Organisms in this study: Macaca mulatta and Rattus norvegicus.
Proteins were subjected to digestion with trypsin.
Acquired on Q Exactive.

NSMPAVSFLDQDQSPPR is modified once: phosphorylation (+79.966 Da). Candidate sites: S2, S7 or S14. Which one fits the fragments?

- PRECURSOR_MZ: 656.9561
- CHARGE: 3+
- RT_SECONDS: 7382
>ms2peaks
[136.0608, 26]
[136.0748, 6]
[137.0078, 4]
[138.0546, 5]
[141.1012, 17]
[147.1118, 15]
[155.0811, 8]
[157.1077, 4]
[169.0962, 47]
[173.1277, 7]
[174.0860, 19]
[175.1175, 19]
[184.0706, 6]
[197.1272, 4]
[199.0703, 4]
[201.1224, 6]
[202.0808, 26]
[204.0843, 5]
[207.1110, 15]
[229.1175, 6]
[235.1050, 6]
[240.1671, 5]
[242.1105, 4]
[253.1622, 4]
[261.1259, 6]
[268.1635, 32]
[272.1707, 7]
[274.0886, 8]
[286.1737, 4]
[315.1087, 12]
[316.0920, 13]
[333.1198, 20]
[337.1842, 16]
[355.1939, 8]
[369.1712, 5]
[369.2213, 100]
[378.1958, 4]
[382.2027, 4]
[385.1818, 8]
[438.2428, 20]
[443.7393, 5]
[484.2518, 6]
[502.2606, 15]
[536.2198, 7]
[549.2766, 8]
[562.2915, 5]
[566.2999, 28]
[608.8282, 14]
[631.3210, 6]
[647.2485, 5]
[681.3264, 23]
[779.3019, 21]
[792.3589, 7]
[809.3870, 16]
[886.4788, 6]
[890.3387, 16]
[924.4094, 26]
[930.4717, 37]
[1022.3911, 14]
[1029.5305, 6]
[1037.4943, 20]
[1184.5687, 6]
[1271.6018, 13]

The modification is on S14: NSMPAVSFLDQDQS(ph)PPR. The modification must be on S14, not on S7, to fit y4 at 536.2198, y6 at 779.3019 and y8 at 1022.3911. The assignment to S14 agrees with b2 at 202.0808, b3 at 333.1198 and y6 at 779.3019, while the assignment to S2 does not.

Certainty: 99%
Fragment matches: 141.1012 [int PA-CO]; 157.1077 [y1-H2O]; 169.0962 [int PA]; 174.0860 [a2]; 175.1175 [y1]; 184.0706 [b2-H2O]; 201.1224 [int LD-CO]; 202.0808 [b2]; 207.1110 [int SF-CO]; 229.1175 [int LD]; 235.1050 [int SF]; 268.1635 [int PAV]; 272.1707 [y2]; 315.1087 [b3-H2O]; 316.0920 [b3-NH3]; 333.1198 [b3]; 355.1939 [int PAVS]; 369.2213 [y3]; 438.2428 [y4-H3PO4]; 502.2606 [int PAVSF]; 536.2198 [y4]; 566.2999 [y5-H3PO4]; 647.2485 [y5-NH3]; 681.3264 [y6-H3PO4]; 779.3019 [y6]; 809.3870 [y7-H3PO4]; 890.3387 [y7-NH3]; 924.4094 [y8-H3PO4]; 1022.3911 [y8]; 1037.4943 [y9-H3PO4]; 1184.5687 [y10-H3PO4]; 1271.6018 [y11-H3PO4]